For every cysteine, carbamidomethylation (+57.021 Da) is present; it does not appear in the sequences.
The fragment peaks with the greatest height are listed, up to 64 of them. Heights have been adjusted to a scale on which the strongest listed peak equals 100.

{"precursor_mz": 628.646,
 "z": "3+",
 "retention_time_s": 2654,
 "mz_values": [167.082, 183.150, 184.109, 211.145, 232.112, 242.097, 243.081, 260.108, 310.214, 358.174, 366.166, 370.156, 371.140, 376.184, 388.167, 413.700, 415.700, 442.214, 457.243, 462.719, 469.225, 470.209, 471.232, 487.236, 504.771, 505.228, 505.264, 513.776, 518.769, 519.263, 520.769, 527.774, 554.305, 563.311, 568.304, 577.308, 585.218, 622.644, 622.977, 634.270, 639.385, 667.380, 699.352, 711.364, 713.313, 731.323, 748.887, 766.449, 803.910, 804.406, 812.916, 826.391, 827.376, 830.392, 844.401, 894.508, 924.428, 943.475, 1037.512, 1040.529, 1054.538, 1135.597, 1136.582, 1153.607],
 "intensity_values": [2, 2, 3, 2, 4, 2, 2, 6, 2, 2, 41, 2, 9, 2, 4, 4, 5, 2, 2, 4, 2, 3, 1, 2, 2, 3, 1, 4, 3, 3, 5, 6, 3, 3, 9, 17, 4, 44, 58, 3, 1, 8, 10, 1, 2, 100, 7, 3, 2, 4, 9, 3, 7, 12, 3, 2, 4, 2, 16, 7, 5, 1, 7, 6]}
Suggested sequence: QMQVGGKDPLVPEENDK [0.99]
PTMs: none; Cleavages seen: 10 of 16; From protein: DNA-directed RNA polymerase subunit omega (rpoZ, P0A802); Location: 29-45; Organism: Escherichia coli; Residues whose order the peaks leave open: Q1-M2, G5-D8, N15-K17
Annotated peaks: 376.18 y(3) | 505.23 y(4) | 634.27 y(5) | 731.32 y(6) | 366.17 y(6)²⁺ | 830.39 y(7) | 415.70 y(7)²⁺ | 943.48 y(8) | 1040.53 y(9) | 520.77 y(9)²⁺ | 699.35 y(13)²⁺ | 748.89 y(14)²⁺ | 812.92 y(15)²⁺ | 260.11 b(2) | 388.17 b(3) | 487.24 b(4) | 844.40 b(8) | 471.23 b(9)²⁺ | 1054.54 b(10) | 527.77 b(10)²⁺ | 1153.61 b(11) | 577.31 b(11)²⁺ | 358.17 y(3)-H2O | 713.31 y(6)-H2O | 803.91 y(15)-H2O²⁺ | 804.41 y(15)-NH3²⁺ | 242.10 b(2)-H2O | 243.08 b(2)-NH3 | 370.16 b(3)-H2O | 371.14 b(3)-NH3 | 469.23 b(4)-H2O | 470.21 b(4)-NH3 | 711.36 b(7)-H2O | 826.39 b(8)-H2O | 827.38 b(8)-NH3 | 413.70 b(8)-H2O²⁺ | 924.43 b(9)-NH3 | 462.72 b(9)-NH3²⁺ | 1037.51 b(10)-NH3 | 518.77 b(10)-H2O²⁺ | 519.26 b(10)-NH3²⁺ | 1135.60 b(11)-H2O | 1136.58 b(11)-NH3 | 568.30 b(11)-H2O²⁺ | 232.11 a(2) | 622.64 precursor-H2O³⁺ | 622.98 precursor-NH3³⁺ | 183.15 int PL-CO | 211.15 int PL | 310.21 int PLV | 585.22 int PEEND

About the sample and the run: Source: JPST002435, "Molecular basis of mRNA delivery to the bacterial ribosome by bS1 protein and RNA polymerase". Source organism: Escherichia coli. For digestion, trypsin was used. Instrument and fragmentation method: Orbitrap Fusion Lumos, HCD.